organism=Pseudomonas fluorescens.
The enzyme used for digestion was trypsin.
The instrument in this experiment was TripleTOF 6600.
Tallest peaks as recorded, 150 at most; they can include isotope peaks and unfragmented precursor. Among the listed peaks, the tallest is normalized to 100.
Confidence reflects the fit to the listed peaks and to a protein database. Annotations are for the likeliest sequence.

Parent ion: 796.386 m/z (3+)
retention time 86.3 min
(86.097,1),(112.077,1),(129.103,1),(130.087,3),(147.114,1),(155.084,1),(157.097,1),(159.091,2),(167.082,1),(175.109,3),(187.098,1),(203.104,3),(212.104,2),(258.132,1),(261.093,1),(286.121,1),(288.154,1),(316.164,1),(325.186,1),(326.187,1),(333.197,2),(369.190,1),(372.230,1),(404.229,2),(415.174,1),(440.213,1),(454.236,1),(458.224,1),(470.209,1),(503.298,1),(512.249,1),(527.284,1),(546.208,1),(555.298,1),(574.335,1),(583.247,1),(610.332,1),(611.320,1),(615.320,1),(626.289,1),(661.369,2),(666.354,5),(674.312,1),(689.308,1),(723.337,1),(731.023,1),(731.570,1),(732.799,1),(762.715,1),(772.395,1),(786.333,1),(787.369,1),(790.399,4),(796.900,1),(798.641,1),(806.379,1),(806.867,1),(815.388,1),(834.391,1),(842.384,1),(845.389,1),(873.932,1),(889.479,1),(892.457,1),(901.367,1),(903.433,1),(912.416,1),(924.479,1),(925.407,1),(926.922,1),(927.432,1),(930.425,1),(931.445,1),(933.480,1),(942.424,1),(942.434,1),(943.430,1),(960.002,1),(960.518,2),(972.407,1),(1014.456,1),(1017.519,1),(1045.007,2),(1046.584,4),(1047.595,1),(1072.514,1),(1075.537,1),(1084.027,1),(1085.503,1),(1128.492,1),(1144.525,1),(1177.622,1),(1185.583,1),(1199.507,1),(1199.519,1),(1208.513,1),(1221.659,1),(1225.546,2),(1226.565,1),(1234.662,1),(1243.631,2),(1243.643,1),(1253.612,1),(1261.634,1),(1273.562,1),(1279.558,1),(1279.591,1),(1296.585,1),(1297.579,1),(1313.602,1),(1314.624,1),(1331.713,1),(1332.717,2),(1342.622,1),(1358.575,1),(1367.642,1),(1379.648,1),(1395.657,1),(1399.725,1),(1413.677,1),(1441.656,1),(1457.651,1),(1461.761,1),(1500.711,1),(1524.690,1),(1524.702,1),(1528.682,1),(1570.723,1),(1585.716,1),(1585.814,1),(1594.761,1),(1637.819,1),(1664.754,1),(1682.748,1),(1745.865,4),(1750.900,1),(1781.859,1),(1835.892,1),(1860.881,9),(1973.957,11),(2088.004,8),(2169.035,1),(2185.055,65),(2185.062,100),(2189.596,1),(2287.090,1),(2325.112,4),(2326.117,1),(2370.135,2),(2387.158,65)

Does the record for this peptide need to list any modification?
Yep: carbamidomethylation on C7.

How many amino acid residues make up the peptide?
Residues: 21.

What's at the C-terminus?
Lysine, K.

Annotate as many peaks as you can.
86.097 = imm L/I; 129.103 = y1-H2O; 130.087 = y1-NH3; 147.114 = y1; 159.091 = imm W; 175.109 = a2; 203.104 = b2; 316.164 = y2-NH3; 325.186 = internal PNL; 333.197 = y2; 404.229 = y3; 440.213 = internal PNLD; 503.298 = y4; 527.284 = b5; 574.335 = y5; 661.369 = y6; 772.395 = y7-H2O; 790.399 = y7; 889.479 = y8; 960.518 = y9; 1075.537 = y10; 1084.027 = y19-H2O++; 1144.525 = b9; 1243.631 = y12; 1399.725 = y13; 1585.814 = y14; 1745.865 = y15; 1860.881 = y16; 1973.957 = y17; 2088.004 = y18; 2185.055 = y19; 2387.158 = p

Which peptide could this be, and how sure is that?
TTPNLDC(+57.02)WRPADAVESAVAWK
Probability correct: 0.99